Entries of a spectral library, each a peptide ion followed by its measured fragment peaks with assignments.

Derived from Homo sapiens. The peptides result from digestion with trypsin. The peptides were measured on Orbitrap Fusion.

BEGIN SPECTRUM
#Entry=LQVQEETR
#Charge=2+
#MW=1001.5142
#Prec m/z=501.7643
Product m/z	int	label
110.072	1
126.827	1
129.103	8
130.087	3
131.118	21
132.302	1
136.076	2
142.088	2
147.114	6
155.083	2
159.093	2
169.134	3
171.113	4
175.120	11	y1
183.113	3
185.165	2
187.110	2
197.130	3
199.109	5
200.141	2	int. QV-CO
201.125	2
208.098	4
211.110	2
214.156	3	a2
225.124	15	b2-NH3
228.137	3	int. QV
242.151	46	b2
244.167	3
256.129	1
272.174	2
276.168	14	y2
299.057	2
301.189	3
315.204	2
322.656	2	y5-H2O++
341.221	3	b3
405.212	6	y3
408.670	2
436.221	10	y7-H2O++
441.766	2
450.274	2
450.773	8
483.298	2
484.745	2
489.287	2
490.286	2
492.282	2
493.756	2
516.245	2	y4-H2O
534.256	15	y4
602.368	4
603.370	4
644.305	7	y5-H2O
645.291	7	y5-NH3
662.315	42	y5
703.413	8
704.416	16
705.408	3
761.383	100	y6
802.483	4
803.484	10
872.414	16	y7-NH3
889.444	9	y7
900.539	2
END SPECTRUM
Confidence in the match: 0.99